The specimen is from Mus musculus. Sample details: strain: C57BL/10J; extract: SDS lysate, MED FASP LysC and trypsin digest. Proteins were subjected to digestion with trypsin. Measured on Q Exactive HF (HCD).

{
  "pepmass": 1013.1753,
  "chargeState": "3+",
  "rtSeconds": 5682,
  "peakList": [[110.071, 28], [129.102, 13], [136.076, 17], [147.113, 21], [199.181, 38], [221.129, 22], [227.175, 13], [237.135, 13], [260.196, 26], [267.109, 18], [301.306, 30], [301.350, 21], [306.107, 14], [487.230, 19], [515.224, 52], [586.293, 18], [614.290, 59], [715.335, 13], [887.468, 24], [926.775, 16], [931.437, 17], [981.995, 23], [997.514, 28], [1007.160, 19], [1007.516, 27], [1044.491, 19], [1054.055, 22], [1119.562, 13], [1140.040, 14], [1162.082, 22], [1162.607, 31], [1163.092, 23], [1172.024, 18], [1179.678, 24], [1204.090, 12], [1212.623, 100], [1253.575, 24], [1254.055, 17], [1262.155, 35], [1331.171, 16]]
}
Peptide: TFEHVTSEIGAEEAEEVGVEHLLRDIK
Probability: 0.90
Mods: none
Chemical formula: C132H209N35O47
Theoretical neutral mass: 3036.5040 Da
Explained intensity: 68%
Bond coverage: 8 of 26
Source protein: 26S proteasome non-ATPase regulatory subunit 7 (Psmd7, P26516)
Precursor neutral mass: 3036.504 Da
Stretches of unproven order: T1-H4, S7-E8, G10-V17, G18-D25
Marked peaks:
m/z 1212.623: y22 2+
m/z 614.290: b5
m/z 515.224: b4
m/z 199.181: int. LL-CO
m/z 1262.155: y23 2+
m/z 110.071: Imm-H
m/z 997.514: y18 2+
m/z 1007.516: precursor-NH3 3+
m/z 260.196: y2
m/z 1179.678: y10
m/z 1054.055: y19 2+
m/z 221.129: a2
m/z 1162.082: y21 2+
m/z 147.113: y1
m/z 487.230: a4
m/z 1044.491: b9
m/z 1007.160: precursor-H2O 3+
m/z 586.293: a5
m/z 267.109: int. EH
m/z 227.175: int. LL
m/z 715.335: b6
m/z 237.135: int. HV
m/z 129.102: y1-H2O
m/z 1204.090: y22-NH3 2+